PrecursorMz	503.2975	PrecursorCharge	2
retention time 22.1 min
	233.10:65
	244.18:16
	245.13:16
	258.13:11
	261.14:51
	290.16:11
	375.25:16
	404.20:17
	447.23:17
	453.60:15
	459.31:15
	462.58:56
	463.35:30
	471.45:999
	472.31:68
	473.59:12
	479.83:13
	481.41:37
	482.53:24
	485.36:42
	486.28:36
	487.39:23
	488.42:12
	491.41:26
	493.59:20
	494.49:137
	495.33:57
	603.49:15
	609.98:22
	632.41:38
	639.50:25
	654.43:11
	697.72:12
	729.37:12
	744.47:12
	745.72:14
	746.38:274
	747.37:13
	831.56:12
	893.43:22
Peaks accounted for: 471.45 = y4-NH3, 472.31 = y4-NH3 M+1, 494.49 = precursor-H2O 2+
First choice: RTM(ox)LLLSR
How sure: 99%
Also possible: nothing close
Mods: oxidation on M3
Mass error: +0.4 ppm
Bonds covered: 0 of 7
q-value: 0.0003
From protein: Double-stranded RNA-specific adenosine deaminase (ADAR, P55265)
Position in protein: 817-824
Taxon: Homo sapiens
Observed mass: 1004.580 Da

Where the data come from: This sample is of Homo sapiens origin. Experimental condition: strain: HEK293T; material: cells; treatment: bait: MALAT1-targeting guide RNA; method: CARPID proximity labelling, LC-MS/MS. For digestion, trypsin was used. The fragment scans are low resolution (about ±0.5 m/z).